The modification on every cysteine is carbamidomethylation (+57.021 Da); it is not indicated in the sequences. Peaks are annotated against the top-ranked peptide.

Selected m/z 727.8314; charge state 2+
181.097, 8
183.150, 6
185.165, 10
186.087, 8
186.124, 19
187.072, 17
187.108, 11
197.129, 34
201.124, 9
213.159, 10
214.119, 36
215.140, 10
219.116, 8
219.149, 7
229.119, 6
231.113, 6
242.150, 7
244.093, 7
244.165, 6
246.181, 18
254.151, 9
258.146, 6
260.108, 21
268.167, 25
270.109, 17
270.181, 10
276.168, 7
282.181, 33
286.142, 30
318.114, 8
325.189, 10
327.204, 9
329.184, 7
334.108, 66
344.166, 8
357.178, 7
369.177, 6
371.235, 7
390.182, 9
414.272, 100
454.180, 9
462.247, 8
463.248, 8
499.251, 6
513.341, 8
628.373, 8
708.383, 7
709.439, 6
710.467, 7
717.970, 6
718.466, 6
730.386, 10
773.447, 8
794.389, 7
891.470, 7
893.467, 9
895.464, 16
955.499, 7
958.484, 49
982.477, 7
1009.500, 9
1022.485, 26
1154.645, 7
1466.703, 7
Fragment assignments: 187.072 [b2] | 270.109 [b3-CH4SO] | 334.108 [b3] | 369.177 [b4-CH4SO] | 390.182 [y3-CH4SO] | 454.180 [y3] | 794.389 [y7] | 958.484 [y9-CH4SO] | 1022.485 [y9]
Best hit: DAM(ox)VPMGGLLCM(ox)K (0.90)
Error: +3.1 ppm; Share of listed intensity explained: 23%; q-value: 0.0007

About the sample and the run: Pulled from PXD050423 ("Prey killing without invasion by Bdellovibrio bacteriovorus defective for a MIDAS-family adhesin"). Sample conditions: organism: Escherichia coli prey with Bdellovibrio bacteriovorus predator; strain: B. bacteriovorus HD100 Δbd0875 on E. coli S17-1; material: empty bdelloplasts enriched by Percoll gradient; genotype: predator deletion of bd0875 (MIDAS adhesin). The digest was prepared with trypsin. Acquired on Q Exactive with HCD.